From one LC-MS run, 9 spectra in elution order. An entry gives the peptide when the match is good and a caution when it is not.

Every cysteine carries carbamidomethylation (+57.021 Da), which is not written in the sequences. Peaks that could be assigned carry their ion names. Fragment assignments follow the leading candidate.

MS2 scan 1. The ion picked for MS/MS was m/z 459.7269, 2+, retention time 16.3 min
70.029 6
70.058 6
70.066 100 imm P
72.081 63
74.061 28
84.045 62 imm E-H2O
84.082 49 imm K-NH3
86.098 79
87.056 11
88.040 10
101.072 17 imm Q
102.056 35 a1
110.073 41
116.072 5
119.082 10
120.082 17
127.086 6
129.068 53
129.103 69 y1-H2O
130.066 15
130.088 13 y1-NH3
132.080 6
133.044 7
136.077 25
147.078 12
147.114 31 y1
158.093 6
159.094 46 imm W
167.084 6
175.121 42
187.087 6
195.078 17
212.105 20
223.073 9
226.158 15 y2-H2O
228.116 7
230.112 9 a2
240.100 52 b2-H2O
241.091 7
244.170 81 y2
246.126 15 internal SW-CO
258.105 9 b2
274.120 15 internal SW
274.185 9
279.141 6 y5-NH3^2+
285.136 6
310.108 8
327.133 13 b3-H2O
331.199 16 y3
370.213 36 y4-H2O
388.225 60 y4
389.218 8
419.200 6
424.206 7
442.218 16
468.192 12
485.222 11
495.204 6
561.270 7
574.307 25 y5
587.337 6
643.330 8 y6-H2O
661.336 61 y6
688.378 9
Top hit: EQSWGSPK
Probability correct: 99%
Alternatives: nothing close
Elemental formula: C40H59N11O14; Precursor mass error: +16.3 ppm; Protein: 60 kDa heat shock protein, mitochondrial (HSPD1, P10809); Location: 65-72

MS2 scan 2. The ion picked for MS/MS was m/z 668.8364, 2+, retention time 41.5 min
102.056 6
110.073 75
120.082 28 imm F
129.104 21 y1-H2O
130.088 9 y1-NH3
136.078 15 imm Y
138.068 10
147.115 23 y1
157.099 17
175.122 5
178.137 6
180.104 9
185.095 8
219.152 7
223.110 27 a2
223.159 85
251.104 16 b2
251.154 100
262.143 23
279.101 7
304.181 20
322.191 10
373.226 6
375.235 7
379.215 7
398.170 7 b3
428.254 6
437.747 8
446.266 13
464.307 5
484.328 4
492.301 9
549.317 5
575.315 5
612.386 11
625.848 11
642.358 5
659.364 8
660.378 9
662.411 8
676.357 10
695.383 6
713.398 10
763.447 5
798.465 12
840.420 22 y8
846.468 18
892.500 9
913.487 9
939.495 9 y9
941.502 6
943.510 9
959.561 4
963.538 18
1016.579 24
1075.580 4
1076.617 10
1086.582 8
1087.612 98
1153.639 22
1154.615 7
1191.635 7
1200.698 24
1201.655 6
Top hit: SYFVSTMSSSIK
Probability correct: 70%
Alternatives: nothing close

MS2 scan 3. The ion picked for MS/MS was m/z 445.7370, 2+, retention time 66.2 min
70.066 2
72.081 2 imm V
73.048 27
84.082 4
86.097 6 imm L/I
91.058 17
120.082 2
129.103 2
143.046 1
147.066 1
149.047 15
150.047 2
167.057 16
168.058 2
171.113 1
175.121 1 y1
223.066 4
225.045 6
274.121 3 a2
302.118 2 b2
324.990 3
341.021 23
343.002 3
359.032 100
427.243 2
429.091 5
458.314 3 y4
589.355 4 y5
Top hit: DWMAVIR
Probability correct: 50%
Alternatives: nothing close

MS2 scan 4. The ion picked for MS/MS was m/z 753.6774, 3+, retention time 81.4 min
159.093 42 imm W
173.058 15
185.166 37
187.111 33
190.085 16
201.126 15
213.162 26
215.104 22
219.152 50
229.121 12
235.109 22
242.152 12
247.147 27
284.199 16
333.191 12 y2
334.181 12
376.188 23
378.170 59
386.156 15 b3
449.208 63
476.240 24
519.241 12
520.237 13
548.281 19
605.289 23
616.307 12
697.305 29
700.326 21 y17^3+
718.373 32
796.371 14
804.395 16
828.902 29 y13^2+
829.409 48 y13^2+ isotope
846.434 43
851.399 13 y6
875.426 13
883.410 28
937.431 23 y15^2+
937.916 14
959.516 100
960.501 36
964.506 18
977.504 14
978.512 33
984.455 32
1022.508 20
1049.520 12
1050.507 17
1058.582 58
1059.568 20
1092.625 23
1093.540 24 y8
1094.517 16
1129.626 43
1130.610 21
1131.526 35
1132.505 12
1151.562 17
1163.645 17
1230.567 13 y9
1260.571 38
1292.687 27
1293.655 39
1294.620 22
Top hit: CPQGCPESLHELMNLCWK
Probability correct: 50%
Alternatives: nothing close

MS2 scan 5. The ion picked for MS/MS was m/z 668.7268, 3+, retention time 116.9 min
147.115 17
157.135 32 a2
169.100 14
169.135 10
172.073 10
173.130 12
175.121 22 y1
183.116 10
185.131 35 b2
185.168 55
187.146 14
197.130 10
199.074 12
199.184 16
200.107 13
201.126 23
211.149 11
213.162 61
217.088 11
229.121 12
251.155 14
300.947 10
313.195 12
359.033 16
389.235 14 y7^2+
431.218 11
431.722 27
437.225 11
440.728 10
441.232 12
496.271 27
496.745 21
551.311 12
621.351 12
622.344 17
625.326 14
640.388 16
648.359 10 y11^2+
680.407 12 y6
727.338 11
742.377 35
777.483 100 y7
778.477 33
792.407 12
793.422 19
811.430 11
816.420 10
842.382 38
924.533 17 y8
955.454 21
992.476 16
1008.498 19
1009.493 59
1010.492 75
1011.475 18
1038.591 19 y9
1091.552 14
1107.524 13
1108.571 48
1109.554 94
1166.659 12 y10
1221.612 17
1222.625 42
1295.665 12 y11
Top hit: ALAQLLVEQNFPAIAIHR
Probability correct: 80%
Alternatives: nothing close

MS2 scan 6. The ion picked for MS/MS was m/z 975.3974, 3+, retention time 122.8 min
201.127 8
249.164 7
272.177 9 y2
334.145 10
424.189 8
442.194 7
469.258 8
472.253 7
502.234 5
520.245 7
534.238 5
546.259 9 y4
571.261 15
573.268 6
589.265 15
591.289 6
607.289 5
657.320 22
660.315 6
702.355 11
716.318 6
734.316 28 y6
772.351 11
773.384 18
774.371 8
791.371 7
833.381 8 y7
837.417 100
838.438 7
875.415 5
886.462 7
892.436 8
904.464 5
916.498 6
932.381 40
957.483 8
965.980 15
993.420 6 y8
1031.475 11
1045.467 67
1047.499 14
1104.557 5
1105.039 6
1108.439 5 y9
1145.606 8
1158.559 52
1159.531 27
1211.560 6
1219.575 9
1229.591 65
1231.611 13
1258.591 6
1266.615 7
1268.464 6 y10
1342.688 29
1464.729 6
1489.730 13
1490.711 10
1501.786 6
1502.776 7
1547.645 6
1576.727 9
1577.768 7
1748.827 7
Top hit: ECM[Oxidation]LCLGALWDECCDCVGMCNPR isolated at M+2
Probability correct: 75%
Alternatives: nothing close

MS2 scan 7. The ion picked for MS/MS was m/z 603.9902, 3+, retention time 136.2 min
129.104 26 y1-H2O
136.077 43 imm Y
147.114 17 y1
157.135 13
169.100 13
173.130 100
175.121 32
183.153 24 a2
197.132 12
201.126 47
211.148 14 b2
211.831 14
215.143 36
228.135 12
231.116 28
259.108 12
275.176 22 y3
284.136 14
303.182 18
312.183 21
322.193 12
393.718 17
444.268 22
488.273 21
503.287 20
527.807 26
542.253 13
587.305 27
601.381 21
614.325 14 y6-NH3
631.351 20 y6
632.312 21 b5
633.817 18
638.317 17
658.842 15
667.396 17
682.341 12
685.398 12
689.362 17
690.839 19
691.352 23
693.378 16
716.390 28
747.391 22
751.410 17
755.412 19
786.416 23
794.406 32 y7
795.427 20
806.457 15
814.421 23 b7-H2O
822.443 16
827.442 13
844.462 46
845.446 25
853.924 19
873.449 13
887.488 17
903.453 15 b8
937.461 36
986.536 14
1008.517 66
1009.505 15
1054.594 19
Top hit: LPEEYLSAIYNEIAGK
Probability correct: 75%
Alternatives: nothing close

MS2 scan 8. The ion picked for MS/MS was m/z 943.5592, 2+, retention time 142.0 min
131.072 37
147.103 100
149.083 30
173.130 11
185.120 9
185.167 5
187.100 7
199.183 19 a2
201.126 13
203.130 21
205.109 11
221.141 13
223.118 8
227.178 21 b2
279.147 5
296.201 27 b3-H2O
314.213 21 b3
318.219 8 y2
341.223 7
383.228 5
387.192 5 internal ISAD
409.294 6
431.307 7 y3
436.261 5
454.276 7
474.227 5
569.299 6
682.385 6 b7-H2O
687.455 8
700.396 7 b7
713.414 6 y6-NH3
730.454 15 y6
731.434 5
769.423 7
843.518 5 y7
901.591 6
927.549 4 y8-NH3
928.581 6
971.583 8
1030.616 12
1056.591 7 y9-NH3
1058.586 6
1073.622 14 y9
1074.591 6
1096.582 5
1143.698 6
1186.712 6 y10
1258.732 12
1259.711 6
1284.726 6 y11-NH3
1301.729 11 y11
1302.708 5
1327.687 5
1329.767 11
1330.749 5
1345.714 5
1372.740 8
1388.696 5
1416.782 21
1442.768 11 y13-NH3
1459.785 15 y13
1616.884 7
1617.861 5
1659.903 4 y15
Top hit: ILSISADIETIGEILK[Carbamyl]K
Probability correct: 80%
Alternatives: ILSISADIETIGEILKK[Carbamyl] - 10%
Protein: Heterogeneous nuclear ribonucleoprotein K (HNRNPK, P61978); Location: 87-103

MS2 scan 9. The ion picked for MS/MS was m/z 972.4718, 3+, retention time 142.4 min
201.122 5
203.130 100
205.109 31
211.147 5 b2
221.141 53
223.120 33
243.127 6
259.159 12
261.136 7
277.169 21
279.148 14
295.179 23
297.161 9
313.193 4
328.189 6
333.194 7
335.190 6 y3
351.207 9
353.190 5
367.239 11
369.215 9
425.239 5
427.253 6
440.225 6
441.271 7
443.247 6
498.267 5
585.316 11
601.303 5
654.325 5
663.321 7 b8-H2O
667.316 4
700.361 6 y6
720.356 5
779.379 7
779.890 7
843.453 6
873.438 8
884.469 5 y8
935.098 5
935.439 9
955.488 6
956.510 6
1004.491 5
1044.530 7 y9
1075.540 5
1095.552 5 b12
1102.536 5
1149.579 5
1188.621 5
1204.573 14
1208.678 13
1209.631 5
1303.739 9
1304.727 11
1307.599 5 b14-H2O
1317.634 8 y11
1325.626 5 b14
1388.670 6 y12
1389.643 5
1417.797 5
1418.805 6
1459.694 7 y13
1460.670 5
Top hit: LPGGN[Deamidated]GPSVLSDETMAAICCALHEVTSK
Probability correct: 85%
Alternatives: nothing close
Elemental formula: C121H199N33O44S3; Precursor mass error: +14.6 ppm; Protein: Plakophilin-4 (PKP4, Q99569); Location: 921-948

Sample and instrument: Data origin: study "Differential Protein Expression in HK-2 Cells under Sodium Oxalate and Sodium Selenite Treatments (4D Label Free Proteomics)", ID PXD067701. organism=Homo sapiens. Sample details: strain: HK-2; material: cells. The protease here was trypsin. Spectra were recorded on Q Exactive using HCD fragmentation.